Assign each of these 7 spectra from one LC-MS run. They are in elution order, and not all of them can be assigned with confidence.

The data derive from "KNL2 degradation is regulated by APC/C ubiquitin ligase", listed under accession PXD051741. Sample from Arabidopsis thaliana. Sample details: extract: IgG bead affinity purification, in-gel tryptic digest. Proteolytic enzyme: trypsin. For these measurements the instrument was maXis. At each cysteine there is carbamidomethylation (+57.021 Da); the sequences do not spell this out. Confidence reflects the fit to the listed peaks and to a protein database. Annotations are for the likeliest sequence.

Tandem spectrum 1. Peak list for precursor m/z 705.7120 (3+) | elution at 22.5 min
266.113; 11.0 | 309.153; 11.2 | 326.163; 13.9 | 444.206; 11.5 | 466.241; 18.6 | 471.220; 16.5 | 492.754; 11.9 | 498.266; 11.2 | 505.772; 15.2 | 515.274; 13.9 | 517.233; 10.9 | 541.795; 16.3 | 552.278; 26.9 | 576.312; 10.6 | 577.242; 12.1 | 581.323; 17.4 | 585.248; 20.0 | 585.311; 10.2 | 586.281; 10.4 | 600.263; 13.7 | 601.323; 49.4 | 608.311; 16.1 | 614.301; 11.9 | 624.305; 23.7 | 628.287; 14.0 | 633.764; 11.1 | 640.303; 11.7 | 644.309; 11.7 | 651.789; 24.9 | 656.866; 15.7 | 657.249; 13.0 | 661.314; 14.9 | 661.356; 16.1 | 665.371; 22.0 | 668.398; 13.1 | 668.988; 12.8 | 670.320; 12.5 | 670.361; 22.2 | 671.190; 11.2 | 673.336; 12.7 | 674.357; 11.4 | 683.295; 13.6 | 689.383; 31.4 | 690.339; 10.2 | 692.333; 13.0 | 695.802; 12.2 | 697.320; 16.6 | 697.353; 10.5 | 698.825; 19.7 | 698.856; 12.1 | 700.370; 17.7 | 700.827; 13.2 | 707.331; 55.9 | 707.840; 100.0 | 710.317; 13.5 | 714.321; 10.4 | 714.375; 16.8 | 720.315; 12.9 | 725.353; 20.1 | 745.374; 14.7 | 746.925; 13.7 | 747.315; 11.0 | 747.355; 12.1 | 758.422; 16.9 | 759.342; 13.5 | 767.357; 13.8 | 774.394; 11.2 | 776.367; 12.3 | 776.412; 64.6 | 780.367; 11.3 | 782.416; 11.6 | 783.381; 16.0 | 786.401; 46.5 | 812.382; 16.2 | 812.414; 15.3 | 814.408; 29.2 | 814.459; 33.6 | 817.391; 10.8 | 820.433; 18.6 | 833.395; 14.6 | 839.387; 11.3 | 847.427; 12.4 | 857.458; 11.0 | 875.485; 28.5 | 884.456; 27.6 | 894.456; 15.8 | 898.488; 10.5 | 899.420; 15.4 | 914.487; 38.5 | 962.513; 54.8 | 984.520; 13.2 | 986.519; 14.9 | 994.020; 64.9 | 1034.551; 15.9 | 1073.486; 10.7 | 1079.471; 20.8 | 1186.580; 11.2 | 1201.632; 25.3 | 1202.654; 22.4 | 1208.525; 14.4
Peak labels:
* 689.383 = y7
* 776.412 = y8 +S
* 875.485 = y9 +V
* 962.513 = y10 +S
* 1201.632 = y13 +PAA
* 601.323 = y13^2+
* 665.371 = y14^2+ +K
* 857.458 = y18^2+
* 994.020 = y21^2+ +DGT
* 586.281 = b6
* 786.401 = b8 +TV
* 914.487 = b9 +K
* 541.795 = b11^2+ +PA
* 670.361 = b14^2+ +ASV
* 820.433 = b18^2+
* 656.866 = y14-NH3^2+
* 471.220 = b5-H2O
* 661.356 = b14-H2O^2+
Sequences that fit:
1) KDGTSPTVKPAASVSGGVETVK (very high, 99%)

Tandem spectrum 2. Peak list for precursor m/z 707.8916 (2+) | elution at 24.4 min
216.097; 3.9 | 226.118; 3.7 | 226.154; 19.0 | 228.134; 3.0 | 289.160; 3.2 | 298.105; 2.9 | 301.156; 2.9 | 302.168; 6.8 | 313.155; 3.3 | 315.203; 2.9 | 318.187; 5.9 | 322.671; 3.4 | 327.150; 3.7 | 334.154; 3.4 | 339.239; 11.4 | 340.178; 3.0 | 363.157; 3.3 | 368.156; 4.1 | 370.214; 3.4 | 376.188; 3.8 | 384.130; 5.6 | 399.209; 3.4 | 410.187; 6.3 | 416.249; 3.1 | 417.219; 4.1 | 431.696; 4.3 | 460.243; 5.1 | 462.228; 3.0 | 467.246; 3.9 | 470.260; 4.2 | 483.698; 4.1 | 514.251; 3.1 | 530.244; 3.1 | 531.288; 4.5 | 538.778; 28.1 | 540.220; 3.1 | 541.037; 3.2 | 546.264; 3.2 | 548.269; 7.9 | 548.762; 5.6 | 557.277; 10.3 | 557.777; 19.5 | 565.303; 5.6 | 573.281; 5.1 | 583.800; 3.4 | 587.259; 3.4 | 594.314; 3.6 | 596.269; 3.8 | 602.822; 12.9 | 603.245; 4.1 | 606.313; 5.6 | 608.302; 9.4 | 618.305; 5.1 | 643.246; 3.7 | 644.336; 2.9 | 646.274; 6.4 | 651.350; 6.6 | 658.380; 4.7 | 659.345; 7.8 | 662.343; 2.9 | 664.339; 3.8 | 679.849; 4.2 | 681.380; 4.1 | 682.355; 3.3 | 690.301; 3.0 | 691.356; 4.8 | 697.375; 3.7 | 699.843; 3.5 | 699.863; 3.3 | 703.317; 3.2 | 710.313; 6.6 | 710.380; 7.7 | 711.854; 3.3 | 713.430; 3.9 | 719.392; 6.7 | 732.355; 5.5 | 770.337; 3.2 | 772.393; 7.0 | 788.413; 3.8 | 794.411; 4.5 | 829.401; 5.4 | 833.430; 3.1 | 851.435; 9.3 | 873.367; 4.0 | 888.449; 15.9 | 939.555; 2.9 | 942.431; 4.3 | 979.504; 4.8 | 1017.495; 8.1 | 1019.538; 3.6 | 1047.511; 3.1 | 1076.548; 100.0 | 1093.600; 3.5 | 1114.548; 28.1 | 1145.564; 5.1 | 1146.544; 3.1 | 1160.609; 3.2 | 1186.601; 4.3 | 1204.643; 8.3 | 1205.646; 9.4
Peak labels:
* 565.303 = y5
* 794.411 = y7 +QT
* 851.435 = y8 +G
* 979.504 = y9 +Q
* 1076.548 = y10 +P
* 538.778 = y10^2+
* 1204.643 = y11 +K
* 602.822 = y11^2+
* 651.350 = y12^2+ +P
* 339.239 = b3 +LPK
* 1093.600 = b11
* 833.430 = y8-H2O
* 417.219 = y8-H2O^2+
* 594.314 = y11-NH3^2+
* 1205.646 = y11 M+1
Sequences that fit:
1) LPKPQGQTVGSFR (very high, 99%)
Further peaks fit a co-eluting peptide: SITPETQQDQIR (2+), giving b3 302.168, y4 531.288, y5 659.345, y7 888.449, y8 1017.495, y9 1114.548

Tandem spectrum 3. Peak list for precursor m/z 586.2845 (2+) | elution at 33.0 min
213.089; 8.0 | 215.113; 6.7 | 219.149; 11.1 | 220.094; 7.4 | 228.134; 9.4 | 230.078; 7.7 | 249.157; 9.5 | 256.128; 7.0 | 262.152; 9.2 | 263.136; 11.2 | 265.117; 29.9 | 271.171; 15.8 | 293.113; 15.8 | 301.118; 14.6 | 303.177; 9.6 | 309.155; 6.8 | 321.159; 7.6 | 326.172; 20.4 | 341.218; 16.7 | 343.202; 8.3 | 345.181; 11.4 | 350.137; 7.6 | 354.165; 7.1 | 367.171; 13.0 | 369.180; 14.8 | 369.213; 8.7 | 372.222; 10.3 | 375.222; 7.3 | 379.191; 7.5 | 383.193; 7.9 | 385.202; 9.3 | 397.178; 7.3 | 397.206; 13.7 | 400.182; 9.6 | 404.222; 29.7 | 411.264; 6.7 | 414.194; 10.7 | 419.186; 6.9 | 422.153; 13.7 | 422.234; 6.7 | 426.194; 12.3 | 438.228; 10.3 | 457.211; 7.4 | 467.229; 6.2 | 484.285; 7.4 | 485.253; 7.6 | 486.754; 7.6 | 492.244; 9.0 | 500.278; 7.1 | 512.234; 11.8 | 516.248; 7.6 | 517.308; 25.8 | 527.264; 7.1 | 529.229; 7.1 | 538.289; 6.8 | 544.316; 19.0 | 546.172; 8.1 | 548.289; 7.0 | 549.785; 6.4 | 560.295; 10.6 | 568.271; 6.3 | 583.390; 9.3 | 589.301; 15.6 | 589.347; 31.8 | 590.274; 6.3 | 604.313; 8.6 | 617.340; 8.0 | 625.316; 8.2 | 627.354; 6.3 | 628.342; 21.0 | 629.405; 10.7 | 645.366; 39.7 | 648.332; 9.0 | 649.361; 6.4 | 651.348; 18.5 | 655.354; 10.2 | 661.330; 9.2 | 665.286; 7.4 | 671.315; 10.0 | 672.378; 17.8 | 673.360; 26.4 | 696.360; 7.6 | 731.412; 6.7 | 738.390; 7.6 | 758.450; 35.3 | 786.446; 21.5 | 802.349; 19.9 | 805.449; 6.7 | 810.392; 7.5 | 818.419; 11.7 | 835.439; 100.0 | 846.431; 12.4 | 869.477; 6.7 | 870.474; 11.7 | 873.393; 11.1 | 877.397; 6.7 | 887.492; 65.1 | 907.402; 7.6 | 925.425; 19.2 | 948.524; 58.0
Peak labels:
* 397.206 = y3 +YSK
* 512.234 = y4 +D
* 625.316 = y5 +L
* 696.360 = y6 +A
* 810.392 = y7 +N
* 925.425 = y8 +D
* 379.191 = y3-H2O
* 907.402 = y8-H2O
* 219.149 = a2
Sequences that fit:
1) FVDNALDYSK (high, 90%)

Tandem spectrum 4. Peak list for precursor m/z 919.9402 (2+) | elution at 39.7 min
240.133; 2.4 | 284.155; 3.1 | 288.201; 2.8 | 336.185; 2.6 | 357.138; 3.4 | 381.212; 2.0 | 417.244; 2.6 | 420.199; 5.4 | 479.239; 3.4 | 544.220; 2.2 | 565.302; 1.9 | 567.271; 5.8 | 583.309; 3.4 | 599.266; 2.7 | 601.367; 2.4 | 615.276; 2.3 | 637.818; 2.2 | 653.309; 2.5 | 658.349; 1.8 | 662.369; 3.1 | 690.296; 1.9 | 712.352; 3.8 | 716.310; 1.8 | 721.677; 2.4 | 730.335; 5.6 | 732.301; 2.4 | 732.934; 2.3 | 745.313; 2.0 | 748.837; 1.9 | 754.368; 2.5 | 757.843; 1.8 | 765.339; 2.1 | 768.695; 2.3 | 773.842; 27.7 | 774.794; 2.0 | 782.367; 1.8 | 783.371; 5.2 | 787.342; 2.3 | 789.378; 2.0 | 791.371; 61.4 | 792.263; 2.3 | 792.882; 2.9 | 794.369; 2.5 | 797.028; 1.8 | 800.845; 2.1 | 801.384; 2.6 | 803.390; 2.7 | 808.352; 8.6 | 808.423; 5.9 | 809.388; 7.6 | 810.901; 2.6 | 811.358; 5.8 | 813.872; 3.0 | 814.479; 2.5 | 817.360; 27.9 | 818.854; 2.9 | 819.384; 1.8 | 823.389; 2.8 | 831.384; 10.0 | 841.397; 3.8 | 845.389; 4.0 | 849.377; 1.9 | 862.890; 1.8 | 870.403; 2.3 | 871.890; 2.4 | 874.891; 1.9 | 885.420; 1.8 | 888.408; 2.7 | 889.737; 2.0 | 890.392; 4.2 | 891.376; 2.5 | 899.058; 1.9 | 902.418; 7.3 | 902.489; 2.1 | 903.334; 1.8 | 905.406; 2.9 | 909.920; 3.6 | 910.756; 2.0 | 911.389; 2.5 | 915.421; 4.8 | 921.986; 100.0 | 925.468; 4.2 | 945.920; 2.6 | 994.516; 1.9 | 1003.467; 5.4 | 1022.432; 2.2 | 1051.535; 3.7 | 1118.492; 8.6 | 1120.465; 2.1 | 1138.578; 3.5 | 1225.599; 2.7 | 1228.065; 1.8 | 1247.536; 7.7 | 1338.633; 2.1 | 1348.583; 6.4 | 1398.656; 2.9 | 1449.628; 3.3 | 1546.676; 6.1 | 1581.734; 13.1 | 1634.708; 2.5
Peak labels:
* 288.201 = y2 +LR
* 417.244 = y3 +E
* 601.367 = y5 +AI
* 994.516 = y8 +TYE
* 1051.535 = y9 +G
* 1138.578 = y10 +S
* 1225.599 = y11 +S
* 1581.734 = y15
* 791.371 = y15^2+
* 782.367 = y15-H2O^2+
* 240.133 = b3-H2O
Sequences that fit:
1) ASVPSGDSSGTYEAIELR (high, 90%)

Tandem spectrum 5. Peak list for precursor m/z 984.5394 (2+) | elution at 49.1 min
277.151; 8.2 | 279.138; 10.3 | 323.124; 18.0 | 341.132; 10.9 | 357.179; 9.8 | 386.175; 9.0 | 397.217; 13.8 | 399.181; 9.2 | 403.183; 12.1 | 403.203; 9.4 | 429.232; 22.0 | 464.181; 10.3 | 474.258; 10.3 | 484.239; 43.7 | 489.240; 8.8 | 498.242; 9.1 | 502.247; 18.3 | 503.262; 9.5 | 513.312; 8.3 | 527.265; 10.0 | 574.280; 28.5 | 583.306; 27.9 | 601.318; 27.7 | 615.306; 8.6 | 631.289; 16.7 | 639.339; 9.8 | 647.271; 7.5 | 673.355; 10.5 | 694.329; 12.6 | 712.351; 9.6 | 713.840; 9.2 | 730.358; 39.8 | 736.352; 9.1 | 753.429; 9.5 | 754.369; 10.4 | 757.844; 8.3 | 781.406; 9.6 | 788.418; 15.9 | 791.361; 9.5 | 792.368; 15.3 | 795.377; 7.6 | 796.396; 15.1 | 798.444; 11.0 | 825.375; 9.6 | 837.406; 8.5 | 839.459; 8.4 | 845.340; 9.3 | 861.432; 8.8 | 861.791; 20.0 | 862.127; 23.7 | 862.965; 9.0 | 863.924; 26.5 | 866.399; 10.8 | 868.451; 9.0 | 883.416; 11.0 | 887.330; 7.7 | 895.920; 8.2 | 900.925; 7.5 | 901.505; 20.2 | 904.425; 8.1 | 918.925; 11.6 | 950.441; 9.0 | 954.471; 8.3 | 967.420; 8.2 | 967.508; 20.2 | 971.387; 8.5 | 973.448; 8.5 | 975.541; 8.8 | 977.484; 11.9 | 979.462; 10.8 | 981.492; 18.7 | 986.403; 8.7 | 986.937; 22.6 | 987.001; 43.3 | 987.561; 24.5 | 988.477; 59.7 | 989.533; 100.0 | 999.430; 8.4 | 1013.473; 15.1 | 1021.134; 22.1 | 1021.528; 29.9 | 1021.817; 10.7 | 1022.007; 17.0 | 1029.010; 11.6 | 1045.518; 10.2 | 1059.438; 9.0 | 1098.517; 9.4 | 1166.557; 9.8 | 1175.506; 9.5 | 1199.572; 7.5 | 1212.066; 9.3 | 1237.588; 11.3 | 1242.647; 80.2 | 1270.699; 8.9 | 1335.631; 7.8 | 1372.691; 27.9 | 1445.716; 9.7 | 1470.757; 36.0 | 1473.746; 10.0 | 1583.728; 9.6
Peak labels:
* 788.418 = y7
* 901.505 = y8 +L
* 1270.699 = y12
* 954.471 = b10
* 795.377 = b8-NH3
* 975.541 = precursor-H2O^2+
Sequences that fit:
1) ELVADAVNAAILSTNPNKK (low, 60%)
2) PLICNPITGRYAILPNR (very low, 5%)
Another sequence also explains some of the peaks.

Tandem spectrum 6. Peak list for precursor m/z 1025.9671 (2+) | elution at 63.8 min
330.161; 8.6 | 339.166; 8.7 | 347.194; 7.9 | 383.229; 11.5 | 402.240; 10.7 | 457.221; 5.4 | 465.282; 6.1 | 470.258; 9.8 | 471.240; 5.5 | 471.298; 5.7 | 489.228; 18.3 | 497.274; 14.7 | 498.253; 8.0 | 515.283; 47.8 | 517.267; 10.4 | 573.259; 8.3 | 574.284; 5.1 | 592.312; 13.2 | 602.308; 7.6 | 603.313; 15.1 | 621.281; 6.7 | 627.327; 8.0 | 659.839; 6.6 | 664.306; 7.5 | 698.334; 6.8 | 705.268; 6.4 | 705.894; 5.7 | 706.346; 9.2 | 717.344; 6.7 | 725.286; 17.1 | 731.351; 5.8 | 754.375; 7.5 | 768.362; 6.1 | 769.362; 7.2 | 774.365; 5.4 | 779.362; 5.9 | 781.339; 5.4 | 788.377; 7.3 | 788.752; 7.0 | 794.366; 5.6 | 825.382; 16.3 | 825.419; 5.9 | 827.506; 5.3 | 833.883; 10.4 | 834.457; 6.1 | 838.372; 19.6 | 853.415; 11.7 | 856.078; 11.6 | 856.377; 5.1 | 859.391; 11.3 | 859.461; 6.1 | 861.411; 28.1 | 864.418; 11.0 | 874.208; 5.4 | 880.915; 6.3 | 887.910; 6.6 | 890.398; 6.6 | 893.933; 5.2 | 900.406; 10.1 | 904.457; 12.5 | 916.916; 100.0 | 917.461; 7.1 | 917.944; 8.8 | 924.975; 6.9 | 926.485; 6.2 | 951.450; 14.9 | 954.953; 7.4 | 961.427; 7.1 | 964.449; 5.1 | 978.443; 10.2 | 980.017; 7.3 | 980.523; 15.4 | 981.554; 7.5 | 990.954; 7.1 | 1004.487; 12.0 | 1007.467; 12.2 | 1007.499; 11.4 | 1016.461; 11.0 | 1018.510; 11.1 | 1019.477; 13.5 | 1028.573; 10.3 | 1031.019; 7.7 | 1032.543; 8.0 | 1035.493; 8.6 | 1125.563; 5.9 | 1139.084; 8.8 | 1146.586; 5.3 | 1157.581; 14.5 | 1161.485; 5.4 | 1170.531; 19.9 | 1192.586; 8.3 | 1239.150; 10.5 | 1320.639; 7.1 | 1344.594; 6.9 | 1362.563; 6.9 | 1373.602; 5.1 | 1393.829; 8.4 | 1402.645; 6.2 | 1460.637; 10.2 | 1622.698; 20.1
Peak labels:
* 706.346 = y6
* 1007.467 = y9 +DSV
* 1170.531 = y10 +Y
* 1344.594 = y12 +SS
* 1622.698 = y14 +YD
* 916.916 = y16^2+ +PL
* 592.312 = b5
* 794.366 = b7 +DS
* 788.377 = y7-NH3
* 859.391 = y15-H2O^2+
Sequences that fit:
1) AFPLYDSSYDSVMEAIDK (high, 90%)

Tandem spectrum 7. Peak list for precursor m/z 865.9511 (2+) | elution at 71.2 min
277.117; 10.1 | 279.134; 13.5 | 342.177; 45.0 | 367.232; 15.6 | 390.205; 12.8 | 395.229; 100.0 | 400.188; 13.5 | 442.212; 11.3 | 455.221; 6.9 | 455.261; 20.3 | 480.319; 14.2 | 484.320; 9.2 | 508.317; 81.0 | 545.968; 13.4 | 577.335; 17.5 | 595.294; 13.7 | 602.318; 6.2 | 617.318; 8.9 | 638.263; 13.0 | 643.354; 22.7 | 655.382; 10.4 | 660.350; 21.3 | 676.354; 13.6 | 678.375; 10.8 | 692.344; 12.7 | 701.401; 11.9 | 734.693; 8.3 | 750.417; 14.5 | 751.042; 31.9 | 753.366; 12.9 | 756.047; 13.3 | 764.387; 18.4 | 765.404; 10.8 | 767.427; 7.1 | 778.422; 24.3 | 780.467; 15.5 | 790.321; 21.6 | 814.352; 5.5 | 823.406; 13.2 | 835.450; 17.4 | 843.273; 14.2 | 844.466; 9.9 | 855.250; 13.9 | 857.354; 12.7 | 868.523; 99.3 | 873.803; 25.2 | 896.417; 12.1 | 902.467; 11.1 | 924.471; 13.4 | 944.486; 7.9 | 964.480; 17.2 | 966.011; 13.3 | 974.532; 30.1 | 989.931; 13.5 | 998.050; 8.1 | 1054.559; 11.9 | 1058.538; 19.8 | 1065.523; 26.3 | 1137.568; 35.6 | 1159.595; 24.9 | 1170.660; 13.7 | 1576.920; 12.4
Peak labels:
* 764.387 = y6
* 835.450 = y7 +A
* 964.480 = y8 +E
* 1065.523 = y9 +T
* 395.229 = b4
* 508.317 = b5 +L
* 767.427 = b8 +SAT
* 1054.559 = b11 +EAS
* 660.350 = y5-NH3
* 1159.595 = y11-CH4SO
* 577.335 = b6-H2O
* 750.417 = b8-NH3
* 367.232 = a4
* 480.319 = a5
Sequences that fit:
1) (pyro)-QAVLLSATEASEM(ox)ILR (high, 90%)